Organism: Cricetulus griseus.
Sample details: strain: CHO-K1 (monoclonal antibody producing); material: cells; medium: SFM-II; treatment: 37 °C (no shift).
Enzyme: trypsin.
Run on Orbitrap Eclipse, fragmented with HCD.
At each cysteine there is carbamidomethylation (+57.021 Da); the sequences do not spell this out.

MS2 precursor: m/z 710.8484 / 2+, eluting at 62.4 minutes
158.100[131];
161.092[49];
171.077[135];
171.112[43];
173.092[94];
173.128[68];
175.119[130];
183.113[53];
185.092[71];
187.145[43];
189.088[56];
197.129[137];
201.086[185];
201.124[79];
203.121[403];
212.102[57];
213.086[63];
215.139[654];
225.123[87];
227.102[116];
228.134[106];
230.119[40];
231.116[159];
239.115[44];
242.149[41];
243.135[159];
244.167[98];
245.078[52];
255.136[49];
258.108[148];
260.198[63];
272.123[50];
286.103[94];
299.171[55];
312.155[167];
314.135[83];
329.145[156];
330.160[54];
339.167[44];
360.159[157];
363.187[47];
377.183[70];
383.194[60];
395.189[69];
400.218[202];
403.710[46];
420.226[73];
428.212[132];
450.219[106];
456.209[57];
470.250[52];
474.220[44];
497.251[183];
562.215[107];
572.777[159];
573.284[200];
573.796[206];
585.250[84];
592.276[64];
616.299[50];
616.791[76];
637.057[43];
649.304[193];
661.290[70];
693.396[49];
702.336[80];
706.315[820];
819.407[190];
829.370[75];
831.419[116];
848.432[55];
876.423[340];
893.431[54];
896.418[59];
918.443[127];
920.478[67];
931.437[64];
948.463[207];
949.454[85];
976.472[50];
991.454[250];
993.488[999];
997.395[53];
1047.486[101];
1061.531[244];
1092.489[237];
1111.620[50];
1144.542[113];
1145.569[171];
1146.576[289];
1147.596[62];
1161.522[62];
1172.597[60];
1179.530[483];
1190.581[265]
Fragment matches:
363.187	y3 +SEK
450.219	y4 +S
948.463	y8
1190.581	y10 +EL
231.116	b2 +MV
360.159	b3 +E
931.437	y8-NH3
203.121	a2
702.336	p-NH3²⁺
Likeliest peptide: MVELQEQLSSEK (prob. 99%)
Monoisotopic mass: 1419.6915 Da
Error: -6.5 ppm
Share of listed intensity explained: 12%
Cleavages seen: 5 of 11
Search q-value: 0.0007
Order taken from the database: M1-V2, Q5-L8, S10-K12